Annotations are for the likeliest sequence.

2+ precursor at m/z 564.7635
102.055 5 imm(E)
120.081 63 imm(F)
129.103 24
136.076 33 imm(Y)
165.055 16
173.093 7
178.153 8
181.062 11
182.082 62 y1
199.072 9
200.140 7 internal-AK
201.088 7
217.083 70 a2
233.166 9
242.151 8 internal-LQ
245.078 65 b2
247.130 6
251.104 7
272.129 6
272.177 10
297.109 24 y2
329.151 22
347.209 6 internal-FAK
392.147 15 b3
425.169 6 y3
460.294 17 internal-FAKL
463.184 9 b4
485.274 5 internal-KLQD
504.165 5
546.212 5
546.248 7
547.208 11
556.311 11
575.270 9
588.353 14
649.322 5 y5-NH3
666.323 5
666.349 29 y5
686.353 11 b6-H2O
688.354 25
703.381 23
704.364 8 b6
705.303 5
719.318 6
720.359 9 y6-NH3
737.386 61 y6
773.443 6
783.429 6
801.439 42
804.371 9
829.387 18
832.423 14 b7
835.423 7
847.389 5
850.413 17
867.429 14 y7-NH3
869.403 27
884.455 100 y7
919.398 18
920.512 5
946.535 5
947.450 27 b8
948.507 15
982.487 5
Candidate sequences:
  DEFAKLQDY (0.99)
Chemical formula: C51H73N11O18
Calculated monoisotopic mass: 1127.5135 Da
Mass error: -0.9 ppm
Share of listed intensity explained: 60%
Bond coverage: 6 of 8
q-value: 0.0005
Protein match: CBY1-interacting BAR domain-containing protein 1 (CIBAR1, A1XBS5)
Organism: Homo sapiens

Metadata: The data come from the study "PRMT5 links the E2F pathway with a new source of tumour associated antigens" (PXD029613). Source species: Homo sapiens. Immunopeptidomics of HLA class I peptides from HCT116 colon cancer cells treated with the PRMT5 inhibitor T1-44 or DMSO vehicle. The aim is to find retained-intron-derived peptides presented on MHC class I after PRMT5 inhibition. Experimental condition: strain: HCT116; material: colon cancer cells. The samples were not digested with a protease. Mass spectrometer used: Orbitrap Fusion Lumos.